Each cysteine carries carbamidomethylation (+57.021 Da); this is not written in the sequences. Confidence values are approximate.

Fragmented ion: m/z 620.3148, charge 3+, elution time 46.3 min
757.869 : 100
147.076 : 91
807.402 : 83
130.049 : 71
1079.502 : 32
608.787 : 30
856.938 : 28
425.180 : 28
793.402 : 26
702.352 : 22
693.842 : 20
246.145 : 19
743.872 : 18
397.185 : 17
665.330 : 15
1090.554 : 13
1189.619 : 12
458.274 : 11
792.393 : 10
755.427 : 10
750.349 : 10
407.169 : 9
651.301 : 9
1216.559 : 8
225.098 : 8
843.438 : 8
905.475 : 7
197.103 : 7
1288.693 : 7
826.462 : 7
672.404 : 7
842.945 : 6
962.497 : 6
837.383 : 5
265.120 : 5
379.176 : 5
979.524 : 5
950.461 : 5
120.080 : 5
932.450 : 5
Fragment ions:
757.87  b14++
147.08  y1
807.40  b15++
130.05  y1-NH3
1079.50  b10
608.79  b11++
856.94  b16++
425.18  b4
693.84  b13++
246.15  y2
397.19  a4
665.33  b12++
750.35  b7
407.17  b4-H2O
1216.56  b11
225.10  internal SH
197.10  internal SH-CO
837.38  b8
950.46  b9
932.45  b9-H2O
Top candidate: AESHPEVSIEHLGQVVQ (99%)
Modifications: none
Elemental formula: C80H127N23O28
Calculated monoisotopic mass: 1857.9221 Da
Precursor mass error: +0.3 ppm
Explained intensity: 75%
Bonds covered: 11 of 16
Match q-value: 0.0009
Protein: Mucin-5AC (MUC5AC, P98088)
Precursor neutral mass: 1857.923 Da
Cleavage: one end was not made by the enzyme
Order not fixed by the main ion series: A1-H4, P5-V7

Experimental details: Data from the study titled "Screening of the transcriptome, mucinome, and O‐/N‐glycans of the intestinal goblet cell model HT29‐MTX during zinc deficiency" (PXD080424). The analysed material came from Homo sapiens. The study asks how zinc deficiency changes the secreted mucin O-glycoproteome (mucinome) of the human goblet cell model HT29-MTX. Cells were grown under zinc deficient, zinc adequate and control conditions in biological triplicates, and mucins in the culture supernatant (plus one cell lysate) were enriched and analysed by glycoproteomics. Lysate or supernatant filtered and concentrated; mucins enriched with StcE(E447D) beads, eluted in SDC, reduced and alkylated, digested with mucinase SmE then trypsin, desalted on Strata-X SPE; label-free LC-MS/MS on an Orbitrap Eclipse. The sample was digested using trypsin. Mass spectrometer: Orbitrap Eclipse. Fragmentation method: HCD.